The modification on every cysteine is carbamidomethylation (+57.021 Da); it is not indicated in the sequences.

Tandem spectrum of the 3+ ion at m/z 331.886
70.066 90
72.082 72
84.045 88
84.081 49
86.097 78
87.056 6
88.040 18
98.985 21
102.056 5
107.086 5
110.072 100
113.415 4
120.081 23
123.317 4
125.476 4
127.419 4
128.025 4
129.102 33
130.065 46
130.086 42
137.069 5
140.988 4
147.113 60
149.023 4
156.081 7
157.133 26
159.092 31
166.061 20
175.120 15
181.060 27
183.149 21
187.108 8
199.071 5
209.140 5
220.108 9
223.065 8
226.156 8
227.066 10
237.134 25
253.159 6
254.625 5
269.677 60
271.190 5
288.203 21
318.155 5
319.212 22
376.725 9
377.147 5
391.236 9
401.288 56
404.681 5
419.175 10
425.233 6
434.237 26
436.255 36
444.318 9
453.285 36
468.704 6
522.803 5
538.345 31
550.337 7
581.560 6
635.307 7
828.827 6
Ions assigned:
147.11 → y1 +K
444.32 → y4 +IAI
271.19 → y5++ +P
226.16 → b2 +KP
453.29 → b4 +LN
550.34 → b5 +P
129.10 → y1-H2O
130.09 → y1-NH3
436.26 → b4-NH3
70.07 → immonium P
84.08 → immonium K-NH3
86.10 → immonium L/I
87.06 → immonium N
Proposed peptides: {"KPLNPIAIK": 0.95}
Modifications: none
Calculated monoisotopic mass: 992.6383 Da
Explained intensity: 33%
Bonds covered: 4 of 8
Order not fixed by the main ion series: K1-P2, L3-N4, I6-I8

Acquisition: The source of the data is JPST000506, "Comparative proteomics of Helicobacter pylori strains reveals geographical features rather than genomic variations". Digested with trypsin.